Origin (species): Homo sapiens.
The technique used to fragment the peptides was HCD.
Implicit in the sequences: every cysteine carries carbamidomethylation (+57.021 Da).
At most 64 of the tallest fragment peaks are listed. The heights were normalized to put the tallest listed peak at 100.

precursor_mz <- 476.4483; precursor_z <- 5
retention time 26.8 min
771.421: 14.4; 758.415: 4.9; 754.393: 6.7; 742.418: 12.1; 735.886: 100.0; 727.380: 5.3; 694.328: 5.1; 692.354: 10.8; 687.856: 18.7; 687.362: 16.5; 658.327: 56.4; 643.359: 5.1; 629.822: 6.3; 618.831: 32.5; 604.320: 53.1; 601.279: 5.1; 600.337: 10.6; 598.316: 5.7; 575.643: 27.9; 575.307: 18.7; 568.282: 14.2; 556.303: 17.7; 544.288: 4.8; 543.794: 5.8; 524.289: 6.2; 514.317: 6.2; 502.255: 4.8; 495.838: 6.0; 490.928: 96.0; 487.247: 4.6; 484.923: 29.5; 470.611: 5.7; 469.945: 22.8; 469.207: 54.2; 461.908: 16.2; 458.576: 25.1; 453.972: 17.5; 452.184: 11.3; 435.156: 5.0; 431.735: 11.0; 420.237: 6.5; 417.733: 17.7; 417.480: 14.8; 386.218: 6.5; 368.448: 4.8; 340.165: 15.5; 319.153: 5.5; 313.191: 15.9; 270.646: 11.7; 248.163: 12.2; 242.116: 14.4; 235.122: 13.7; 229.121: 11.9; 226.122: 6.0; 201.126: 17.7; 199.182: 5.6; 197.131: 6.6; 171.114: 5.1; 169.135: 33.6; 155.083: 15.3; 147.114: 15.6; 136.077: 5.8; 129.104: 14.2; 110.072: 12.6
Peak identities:
ion	m/z
y13(2+)	735.886
y13(3+)	490.928
b4	469.207
y17(3+)	604.320
int. PV-CO	169.135
y11(2+)	618.831
y16(3+)+i	575.643
y12(3+)	458.576
y16(3+)	575.307
y15(3+)	556.303
int. EV-CO	201.126
y12(2+)	687.362
b3	340.165
int. GP	155.083
int. SGP	242.116
y6	771.421
b5	568.282
int. PH	235.122
imm H	110.072
int. EV	229.121
b4-NH3	452.184
y6-NH3	754.393
int. PV	197.131
y3	386.218
y4	514.317
int. PQ	226.122
y13-NH3(2+)	727.380
y5	643.359
b7-H2O	694.328
Top candidate: NPQEVSGPVPHGSAHLQEKNPR
Match confidence: secure
Other candidates: none in contention
Mods: none
Calculated mass: 2377.1887 Da
Precursor error: +6.9 ppm
Intensity explained: 62%
Bonds covered: 12 of 21
From protein: PiggyBac transposable element-derived protein 1 (PGBD1, Q96JS3)
Position in protein: 179-200
Species: Homo sapiens
Precursor neutral mass: 2377.205 Da
Stretches of unproven order: N1-Q3, P8-V9, G12-L16, N20-R22